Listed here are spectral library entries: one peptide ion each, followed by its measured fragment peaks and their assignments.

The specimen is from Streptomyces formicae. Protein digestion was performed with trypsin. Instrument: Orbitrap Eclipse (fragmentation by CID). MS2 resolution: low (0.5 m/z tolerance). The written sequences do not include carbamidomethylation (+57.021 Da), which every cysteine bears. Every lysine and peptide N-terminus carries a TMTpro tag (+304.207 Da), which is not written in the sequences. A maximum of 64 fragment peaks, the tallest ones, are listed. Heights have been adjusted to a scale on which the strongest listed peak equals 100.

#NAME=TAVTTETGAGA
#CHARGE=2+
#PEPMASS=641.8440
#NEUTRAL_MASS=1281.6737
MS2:
275.04 [2]
376.29 [4] <y5>
407.14 [3]
451.29 [4]
452.24 [2]
453.23 [1]
492.75 [1]
504.82 [2]
524.26 [19]
532.98 [2]
533.30 [12]
533.92 [3]
559.78 [5]
568.16 [3]
568.82 [100]
569.33 [12]
570.08 [2]
575.14 [2]
576.35 [5] <b3>
584.56 [2]
588.29 [4] <y7-18>
589.24 [2] <y7-18 iso1>
596.35 [2]
597.02 [2]
597.39 [46]
597.86 [4]
598.42 [2]
606.08 [1]
606.45 [2]
606.83 [2]
608.87 [2]
611.13 [1]
611.92 [1]
615.23 [2]
619.30 [1]
619.72 [1]
621.46 [2]
622.34 [1]
623.73 [4]
624.35 [4]
625.22 [2]
629.80 [1]
632.51 [1]
632.84 [33] <parent-18(2+)>
633.42 [4]
677.15 [2]
707.26 [1]
718.07 [1]
719.26 [1]
778.55 [2]
832.45 [2]
907.46 [7] <b6>
907.90 [1]
1008.48 [4] <b7>
1054.41 [1]
1055.55 [1]
1065.54 [4] <b8>
1125.55 [3]
Est. probability: 99%

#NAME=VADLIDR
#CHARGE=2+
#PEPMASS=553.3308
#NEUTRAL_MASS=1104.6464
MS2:
175.07 [13] <y1>
230.18 [2]
273.11 [5] <y2-17>
323.18 [4]
343.26 [3]
346.34 [3]
348.27 [3]
359.19 [3]
376.28 [3] <a1>
404.28 [12] <b1>
451.27 [10]
452.24 [6]
460.31 [3]
461.28 [2]
475.38 [5] <b2>
490.81 [4]
492.43 [4]
493.39 [3]
497.01 [6]
498.71 [4]
509.31 [10]
512.31 [15]
516.34 [100] <y4>
517.28 [4] <y4 iso1>
517.79 [8]
518.51 [16]
520.79 [5]
525.35 [6]
526.88 [5]
531.22 [4]
532.31 [6]
532.92 [4]
535.30 [16]
536.18 [4]
538.77 [6]
541.33 [11]
544.29 [19] <parent-18(2+)>
544.86 [3]
547.47 [12]
590.35 [89] <b3>
604.79 [3]
654.58 [4]
684.35 [3] <y6-18>
684.81 [3]
702.35 [11] <y6>
703.45 [13] <b4>
747.41 [3]
749.45 [3]
750.84 [6]
751.32 [5]
751.82 [7]
752.33 [5]
816.50 [13] <b5>
876.57 [5]
931.51 [60] <b6>
932.43 [6] <b6 iso1>
944.49 [3]
945.56 [18]
946.51 [5]
947.55 [6]
948.50 [17]
949.47 [30]
950.50 [45]
951.48 [16]
Est. probability: 99%

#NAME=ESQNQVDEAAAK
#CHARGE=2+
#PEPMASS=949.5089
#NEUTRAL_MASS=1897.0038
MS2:
434.25 [25] <b1>
451.31 [35] <y1>
521.29 [10] <b2>
522.35 [32] <y2>
593.41 [34] <y3>
649.31 [13] <b3>
664.40 [35] <y4>
665.34 [5] <y4 iso1>
676.35 [7]
763.39 [19] <b4>
775.48 [15] <y5-18>
793.51 [82] <y5>
803.36 [8]
834.91 [7]
858.43 [8]
859.52 [9]
891.45 [34] <b5>
908.49 [55] <y6>
909.36 [7] <y6 iso1>
926.42 [5]
931.45 [23]
931.97 [15]
932.61 [11]
940.47 [13] <parent-18(2+)>
940.99 [6]
990.51 [39] <b6>
991.51 [5] <b6 iso1>
1007.54 [22] <y7>
1040.46 [7]
1088.47 [6] <b7-17>
1105.51 [100] <b7>
1106.58 [20] <b7 iso1>
1117.54 [5] <y8-18>
1135.55 [8] <y8>
1217.59 [5] <b8-17>
1234.60 [43] <b8>
1235.59 [8] <b8 iso1>
1249.68 [19] <y9>
1305.57 [48] <b9>
1306.58 [6] <b9 iso1>
1309.55 [6]
1376.70 [59] <b10>
1377.61 [20] <b10 iso1>
1446.66 [5] <y11-18>
1447.67 [71] <b11>
1448.67 [18] <b11 iso1>
1464.73 [50] <y11>
1465.65 [14] <y11 iso1>
1593.77 [9]
1668.77 [14]
1669.72 [6]
1720.90 [7]
1722.84 [6]
1723.84 [7]
1725.78 [6]
1736.86 [15]
1737.80 [47]
1738.84 [21]
1739.85 [41]
1740.81 [57]
1741.91 [33]
1742.89 [42]
1743.86 [37]
1744.84 [5]
Est. probability: 99%